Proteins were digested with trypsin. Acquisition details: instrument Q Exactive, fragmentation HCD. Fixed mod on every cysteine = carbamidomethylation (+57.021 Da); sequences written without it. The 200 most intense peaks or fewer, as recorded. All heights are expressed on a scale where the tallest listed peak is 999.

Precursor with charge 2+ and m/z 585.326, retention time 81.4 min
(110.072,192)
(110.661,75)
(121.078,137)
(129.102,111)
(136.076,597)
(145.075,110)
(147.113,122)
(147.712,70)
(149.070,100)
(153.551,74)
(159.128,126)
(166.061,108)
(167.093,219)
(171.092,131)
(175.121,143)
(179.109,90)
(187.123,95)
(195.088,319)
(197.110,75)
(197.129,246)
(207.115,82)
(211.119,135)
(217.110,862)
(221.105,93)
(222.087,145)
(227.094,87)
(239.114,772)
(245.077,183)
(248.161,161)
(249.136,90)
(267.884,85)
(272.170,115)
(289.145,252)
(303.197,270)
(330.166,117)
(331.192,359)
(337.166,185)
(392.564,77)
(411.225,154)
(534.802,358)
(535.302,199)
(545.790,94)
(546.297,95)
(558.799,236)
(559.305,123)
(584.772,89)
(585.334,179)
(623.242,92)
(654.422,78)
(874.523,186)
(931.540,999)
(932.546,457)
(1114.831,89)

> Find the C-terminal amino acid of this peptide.
Arginine (R)

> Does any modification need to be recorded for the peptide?
No reportable modification.

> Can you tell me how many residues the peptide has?
It has 11 residues.

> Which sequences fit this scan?
THGGYGIIVPR
Estimated probability: 99%

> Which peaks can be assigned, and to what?
110.072: imm H
136.076: imm Y
175.121: y1
211.119: a2
221.105: b2-H2O
239.114: b2
272.170: y2
534.802: y10^2
535.302: y10^2 iso1
654.422: y6
874.523: y8
931.540: y9
932.546: y9 iso1